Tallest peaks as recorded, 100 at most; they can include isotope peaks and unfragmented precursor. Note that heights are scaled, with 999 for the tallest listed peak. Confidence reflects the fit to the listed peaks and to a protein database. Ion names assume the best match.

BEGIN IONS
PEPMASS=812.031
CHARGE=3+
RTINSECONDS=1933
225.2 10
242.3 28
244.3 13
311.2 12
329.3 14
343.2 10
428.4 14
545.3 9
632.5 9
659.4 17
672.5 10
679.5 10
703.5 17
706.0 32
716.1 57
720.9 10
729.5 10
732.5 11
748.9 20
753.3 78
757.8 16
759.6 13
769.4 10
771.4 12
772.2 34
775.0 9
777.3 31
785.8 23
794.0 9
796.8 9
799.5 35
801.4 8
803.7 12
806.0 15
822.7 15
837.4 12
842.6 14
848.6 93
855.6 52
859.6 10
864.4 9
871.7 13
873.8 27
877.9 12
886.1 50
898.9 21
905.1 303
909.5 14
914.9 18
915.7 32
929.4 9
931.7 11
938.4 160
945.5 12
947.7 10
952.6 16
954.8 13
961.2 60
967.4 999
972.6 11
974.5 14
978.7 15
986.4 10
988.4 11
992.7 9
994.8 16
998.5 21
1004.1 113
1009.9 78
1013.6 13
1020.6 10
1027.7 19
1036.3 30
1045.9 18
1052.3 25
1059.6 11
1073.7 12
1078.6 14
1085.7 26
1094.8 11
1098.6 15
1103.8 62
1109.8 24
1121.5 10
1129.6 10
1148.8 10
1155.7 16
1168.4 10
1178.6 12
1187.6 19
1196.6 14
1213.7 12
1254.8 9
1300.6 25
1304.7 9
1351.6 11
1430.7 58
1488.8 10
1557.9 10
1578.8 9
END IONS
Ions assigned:
967.4  y9
1430.7  y13
716.1  y13²⁺
873.8  y16²⁺
1052.3  y20²⁺
1109.8  y21²⁺
1004.1  b19²⁺
Leading candidate: TDDDGNATTIPHDNGGYFDLAPK (0.99)
PTMs: none
Calculated monoisotopic mass: 2433.0721 Da
Cleavages seen: 6 of 22
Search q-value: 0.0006
Order not shown by the fragments: T1-D2, D4-A7, T8-I10, P11-N14, G15-D19, L20-K23

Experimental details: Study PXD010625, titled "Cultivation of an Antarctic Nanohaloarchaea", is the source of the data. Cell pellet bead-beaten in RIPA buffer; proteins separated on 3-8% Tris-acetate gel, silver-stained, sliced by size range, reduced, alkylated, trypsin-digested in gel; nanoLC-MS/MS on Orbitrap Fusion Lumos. Sample conditions: run type: fraction series; organism: Candidatus Nanohaloarchaeum antarcticus with Halorubrum lacusprofundi (enrichment co-culture); material: cells (whole cell protein extract); extract: SDS-PAGE gel slice, in-gel trypsin digest; fraction: gel slice 52-95 kDa. Enzymatic digestion was performed using trypsin. Mass spectrometer: Orbitrap Fusion Lumos. MS2 resolution: low (0.5 m/z tolerance).